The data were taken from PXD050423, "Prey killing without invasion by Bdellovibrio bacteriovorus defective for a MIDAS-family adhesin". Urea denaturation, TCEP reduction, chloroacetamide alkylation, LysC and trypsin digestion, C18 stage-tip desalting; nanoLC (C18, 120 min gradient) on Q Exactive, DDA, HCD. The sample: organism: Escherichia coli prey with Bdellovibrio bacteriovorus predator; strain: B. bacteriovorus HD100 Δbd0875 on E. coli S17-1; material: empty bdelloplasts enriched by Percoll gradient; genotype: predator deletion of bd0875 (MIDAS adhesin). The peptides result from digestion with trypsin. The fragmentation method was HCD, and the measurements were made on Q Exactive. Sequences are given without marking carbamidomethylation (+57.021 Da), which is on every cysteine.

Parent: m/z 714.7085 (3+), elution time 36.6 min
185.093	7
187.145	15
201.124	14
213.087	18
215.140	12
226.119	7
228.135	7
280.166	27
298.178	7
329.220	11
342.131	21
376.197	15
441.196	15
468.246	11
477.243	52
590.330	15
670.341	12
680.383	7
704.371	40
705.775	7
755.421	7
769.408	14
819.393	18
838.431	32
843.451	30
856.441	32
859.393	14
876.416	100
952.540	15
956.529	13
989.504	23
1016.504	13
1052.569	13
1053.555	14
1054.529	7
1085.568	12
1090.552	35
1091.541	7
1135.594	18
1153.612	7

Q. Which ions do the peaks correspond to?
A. y3 (376.197) | y4 (477.243) | y5 (590.330) | y6 (704.371) | y7 (819.393) | y8 (876.416) | y9 (989.504) | y10 (1090.552) | b3 (329.220) | b6 (670.341) | b7 (769.408) | b8 (856.441) | b10 (1052.569) | b11 (1153.612) | y8-NH3 (859.393) | b8-H2O (838.431) | b9-H2O^2 (468.246) | b11-H2O (1135.594) | SP internal (185.093) | TL-CO internal (187.145) | VT internal (201.124) | PD internal (213.087) | TL internal (215.140) | NL internal (228.135) | VTP-H2O internal (280.166) | VTP internal (298.178) | PDE internal (342.131) | PDEV internal (441.196)

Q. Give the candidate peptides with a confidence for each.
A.
1) KVTPDEVSPVTLGDNLTSNR	99%

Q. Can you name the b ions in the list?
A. b3, b6, b7, b8, b10 and b11.

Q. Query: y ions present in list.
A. y3, y4, y5, y6, y7, y8, y9 and y10.

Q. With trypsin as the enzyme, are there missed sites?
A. 1: after K1.